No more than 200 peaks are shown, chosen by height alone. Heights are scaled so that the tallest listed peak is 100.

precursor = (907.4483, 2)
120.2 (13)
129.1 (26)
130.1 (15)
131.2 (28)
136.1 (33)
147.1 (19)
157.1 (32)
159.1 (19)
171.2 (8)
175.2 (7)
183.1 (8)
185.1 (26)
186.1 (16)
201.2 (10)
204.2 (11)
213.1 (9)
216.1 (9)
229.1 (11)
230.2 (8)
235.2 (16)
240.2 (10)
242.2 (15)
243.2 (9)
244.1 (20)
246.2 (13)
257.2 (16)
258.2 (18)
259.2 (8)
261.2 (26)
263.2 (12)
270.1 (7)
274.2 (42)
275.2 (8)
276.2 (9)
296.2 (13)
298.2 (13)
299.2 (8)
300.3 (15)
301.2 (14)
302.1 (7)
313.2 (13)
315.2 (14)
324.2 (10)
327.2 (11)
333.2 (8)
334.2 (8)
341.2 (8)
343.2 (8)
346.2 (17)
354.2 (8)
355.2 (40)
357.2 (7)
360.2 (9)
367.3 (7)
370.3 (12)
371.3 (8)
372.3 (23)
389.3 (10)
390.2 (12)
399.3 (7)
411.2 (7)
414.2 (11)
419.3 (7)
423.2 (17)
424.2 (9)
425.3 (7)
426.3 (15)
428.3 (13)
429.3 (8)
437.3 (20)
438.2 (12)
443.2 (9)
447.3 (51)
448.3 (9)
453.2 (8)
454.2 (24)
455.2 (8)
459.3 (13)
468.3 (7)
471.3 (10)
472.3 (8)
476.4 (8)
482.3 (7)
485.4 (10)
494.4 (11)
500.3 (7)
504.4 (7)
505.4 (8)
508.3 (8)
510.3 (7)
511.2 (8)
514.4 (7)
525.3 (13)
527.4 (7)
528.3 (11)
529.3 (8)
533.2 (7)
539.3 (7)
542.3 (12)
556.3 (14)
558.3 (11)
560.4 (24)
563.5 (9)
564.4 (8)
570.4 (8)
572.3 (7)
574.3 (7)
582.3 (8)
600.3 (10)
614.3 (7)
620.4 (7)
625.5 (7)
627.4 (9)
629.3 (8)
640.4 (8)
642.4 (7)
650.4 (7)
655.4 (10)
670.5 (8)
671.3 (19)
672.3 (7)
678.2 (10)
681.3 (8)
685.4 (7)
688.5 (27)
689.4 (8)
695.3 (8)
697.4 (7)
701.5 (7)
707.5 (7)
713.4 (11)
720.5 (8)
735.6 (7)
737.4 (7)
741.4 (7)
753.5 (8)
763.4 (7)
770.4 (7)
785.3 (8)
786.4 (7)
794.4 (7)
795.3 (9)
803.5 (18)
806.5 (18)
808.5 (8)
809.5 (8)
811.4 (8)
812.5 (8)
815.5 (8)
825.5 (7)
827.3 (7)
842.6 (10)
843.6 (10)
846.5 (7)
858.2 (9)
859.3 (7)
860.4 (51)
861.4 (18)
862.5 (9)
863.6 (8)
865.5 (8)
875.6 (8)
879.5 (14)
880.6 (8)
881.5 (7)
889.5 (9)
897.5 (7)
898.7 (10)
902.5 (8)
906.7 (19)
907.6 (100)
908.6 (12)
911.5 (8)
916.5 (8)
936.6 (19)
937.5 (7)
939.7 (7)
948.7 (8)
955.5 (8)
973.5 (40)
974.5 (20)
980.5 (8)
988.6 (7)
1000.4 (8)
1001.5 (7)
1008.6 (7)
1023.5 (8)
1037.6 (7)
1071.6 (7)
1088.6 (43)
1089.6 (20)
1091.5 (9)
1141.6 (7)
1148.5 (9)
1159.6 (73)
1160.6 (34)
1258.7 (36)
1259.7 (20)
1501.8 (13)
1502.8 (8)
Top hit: ALQGE(cam)VADLGDQLGEGGK
Reliability: more likely than not
Precursor neutral mass: 1812.882 Da
What each peak is:
129.1 y1-H2O+
147.1 y1+
157.1 a2+
185.1 b2+
204.2 y2+
261.2 y3+
296.2 b3-NH3+
313.2 b3+
370.3 b4+
372.3 y4-H2O+
390.2 y4+
447.3 y5+
448.3 y5+ iso1
528.3 a5+
539.3 b5-NH3+
556.3 b5+
560.4 y6+
627.4 a6+
655.4 b6+
688.5 y7+
689.4 y7+ iso1
803.5 y8+
860.4 y9+
861.4 y9+ iso1
898.7 precursor-H2O++
936.6 b9-H2O+
973.5 y10+
974.5 y10+ iso1
1088.6 y11+
1089.6 y11+ iso1
1159.6 y12+
1160.6 y12+ iso1
1258.7 y13+
1259.7 y13+ iso1
1501.8 y15+
1502.8 y15+ iso1

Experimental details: Sample from Exaiptasia diaphana. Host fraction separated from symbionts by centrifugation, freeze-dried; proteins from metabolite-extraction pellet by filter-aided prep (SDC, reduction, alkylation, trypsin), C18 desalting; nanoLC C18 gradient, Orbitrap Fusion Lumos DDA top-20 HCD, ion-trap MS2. Protease used: trypsin. Acquisition: HCD on Orbitrap Fusion Lumos. Fragment tolerance: 0.5 m/z.